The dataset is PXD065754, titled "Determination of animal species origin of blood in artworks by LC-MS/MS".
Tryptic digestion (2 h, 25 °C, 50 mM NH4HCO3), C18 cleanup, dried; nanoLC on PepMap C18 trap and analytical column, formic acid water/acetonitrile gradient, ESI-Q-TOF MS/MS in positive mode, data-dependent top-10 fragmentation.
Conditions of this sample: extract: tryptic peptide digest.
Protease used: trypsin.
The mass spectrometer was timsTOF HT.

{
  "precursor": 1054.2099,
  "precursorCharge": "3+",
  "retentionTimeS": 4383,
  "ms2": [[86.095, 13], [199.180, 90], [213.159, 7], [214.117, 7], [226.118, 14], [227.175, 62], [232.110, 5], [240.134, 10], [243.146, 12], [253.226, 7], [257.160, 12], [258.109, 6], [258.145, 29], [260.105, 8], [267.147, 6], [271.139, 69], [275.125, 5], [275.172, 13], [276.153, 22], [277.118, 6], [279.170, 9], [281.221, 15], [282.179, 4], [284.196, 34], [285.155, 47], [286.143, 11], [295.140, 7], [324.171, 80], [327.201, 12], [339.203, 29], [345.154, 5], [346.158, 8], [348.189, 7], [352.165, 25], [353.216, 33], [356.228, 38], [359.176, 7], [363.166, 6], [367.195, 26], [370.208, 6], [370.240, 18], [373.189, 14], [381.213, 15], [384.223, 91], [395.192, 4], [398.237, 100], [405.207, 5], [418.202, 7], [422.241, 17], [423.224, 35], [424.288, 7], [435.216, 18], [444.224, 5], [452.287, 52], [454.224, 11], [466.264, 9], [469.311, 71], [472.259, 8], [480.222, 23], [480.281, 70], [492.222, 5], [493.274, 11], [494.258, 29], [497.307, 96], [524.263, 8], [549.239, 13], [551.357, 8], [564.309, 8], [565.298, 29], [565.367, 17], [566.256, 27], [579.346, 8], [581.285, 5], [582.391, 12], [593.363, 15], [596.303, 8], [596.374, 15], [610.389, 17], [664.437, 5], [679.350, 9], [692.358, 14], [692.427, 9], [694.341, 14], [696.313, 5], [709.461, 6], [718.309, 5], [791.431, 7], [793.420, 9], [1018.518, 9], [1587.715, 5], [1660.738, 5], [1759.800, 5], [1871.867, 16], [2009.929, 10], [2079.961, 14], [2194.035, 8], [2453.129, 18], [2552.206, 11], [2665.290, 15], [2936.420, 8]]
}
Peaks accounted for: 275.172 (y2), 422.241 (y3), 493.274 (y4), 564.309 (y5), 791.431 (y7), 1871.867 (y16), 2079.961 (y18), 227.175 (b2), 284.196 (b3), 398.237 (b4), 497.307 (b5), 610.389 (b6), 709.461 (b7), 257.160 (y2-18), 258.145 (y2-17), 405.207 (y3-17), 381.213 (b4-17), 480.281 (b5-17), 593.363 (b6-17), 692.427 (b7-17), 199.180 (a2), 370.240 (a4), 469.311 (a5), 582.391 (a6), 271.139 (int(GNV)), 285.155 (int(LGN)), 327.201 (int(NVL)), 346.158 (int(AHH)), 370.208 (int(VQAA)), 373.189 (int(LVC[Carbamidomethyl])), 384.223 (int(LGNV)), 444.224 (int(C[Carbamidomethyl]VLA)), 454.224 (int(PQ[Deamidated]VQ)), 472.259 (int(VLVC[Carbamidomethyl])), 596.303 (int(PQ[Deamidated]VQAA)), 86.095 (imm L/I)
Proposed sequence: LLGNVLVC[Carbamidomethyl]VLAHHFGHDFNPQ[Deamidated]VQAAFQK
Match probability: 45%
Next best: LLGNVLVC[Carbamidomethyl]VLAHHFGHDFN[Deamidated]PQVQAAFQK (35%)
The fragments leave the site open.